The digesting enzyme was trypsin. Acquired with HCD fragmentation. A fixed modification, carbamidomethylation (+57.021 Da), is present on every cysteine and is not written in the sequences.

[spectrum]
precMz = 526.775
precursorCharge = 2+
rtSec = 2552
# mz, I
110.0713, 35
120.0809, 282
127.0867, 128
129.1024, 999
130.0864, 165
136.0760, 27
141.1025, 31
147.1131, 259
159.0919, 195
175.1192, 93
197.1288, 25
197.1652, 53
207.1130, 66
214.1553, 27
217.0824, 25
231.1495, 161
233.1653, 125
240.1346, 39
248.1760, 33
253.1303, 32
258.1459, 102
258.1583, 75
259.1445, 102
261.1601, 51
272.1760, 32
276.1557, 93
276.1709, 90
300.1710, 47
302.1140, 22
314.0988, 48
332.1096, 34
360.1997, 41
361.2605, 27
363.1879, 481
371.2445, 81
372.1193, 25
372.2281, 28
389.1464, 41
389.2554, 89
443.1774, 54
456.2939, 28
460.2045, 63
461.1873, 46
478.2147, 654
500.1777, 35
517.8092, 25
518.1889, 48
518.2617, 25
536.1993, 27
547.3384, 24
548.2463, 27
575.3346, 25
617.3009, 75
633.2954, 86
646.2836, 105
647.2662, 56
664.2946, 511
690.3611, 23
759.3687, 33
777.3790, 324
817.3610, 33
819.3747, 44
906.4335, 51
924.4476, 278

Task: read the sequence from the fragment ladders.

The precursor ion at m/z 526.775 carries charge 2+, so its neutral mass is 1051.535 Da.

y ions: C-terminus first, starting mass water plus a proton (19.018):
y1 147.1131: +128.0953 = K
y2 276.1557: +129.0426 = E
y3 363.1879: +87.0322 = S
y4 478.2147: +115.0268 = perhaps D
y5 664.2946: +186.0799 = W
y7 924.4476: +260.1530 = perhaps F + L/I (order unknown)
Step from the final y ion to the whole peptide (MH+): 128.10 = K

b series | from N-terminus | start H+ (1.007):
b2 276.1709: +275.1636 = perhaps F + K (order unknown)
b3 389.2554: +113.0845 = L/I
b4 575.3346: +186.0792 = W
b5 690.3611: +115.0265 = perhaps D
b7 906.4335: +216.0724 = perhaps D + T, or E + S (order unknown)
Difference between MH+ less water and the last b ion: 128.10 = K

From b 276.1709, y 924.4476 and the neutral mass: 147.07 = F

Partial sequence: KFLW<gap 115.0265>SEK. Mass does not tell L from I, so L stands for either.

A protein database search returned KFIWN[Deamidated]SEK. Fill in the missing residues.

115.0265 Da is N[Deamidated], whose residues add up to 115.027.
Total: 1051.534 Da calculated, 1051.535 Da from the precursor.

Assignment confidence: near certain
Explained peaks: imm. F 120.08; y1-H2O 129.10; y1-NH3 130.09; y1 147.11; imm. W 159.09; internal-SE 217.08; internal-FI-CO 233.17; a2 248.18; y2-H2O 258.15; b2-H2O 258.16; b2-NH3 259.14; internal-FI 261.16; internal-IW-CO 272.18; y2 276.16; b2 276.17; internal-IW 300.17; internal-WN[Deamidated] 302.11; internal-N[Deamidated]SE-H2O 314.10; internal-N[Deamidated]SE 332.11; a3 361.26; y3 363.19; b3-H2O 371.24; b3-NH3 372.23; internal-WN[Deamidated]S 389.15; b3 389.26; y4-H2O 460.20; y4-NH3 461.19; y4 478.21; internal-WN[Deamidated]SE 518.19; precursor-NH3++ 518.26; a4 547.34; b4 575.33; y5-H2O 646.28; y5-NH3 647.27; y5 664.29; b5 690.36; b7 906.43; y7 924.45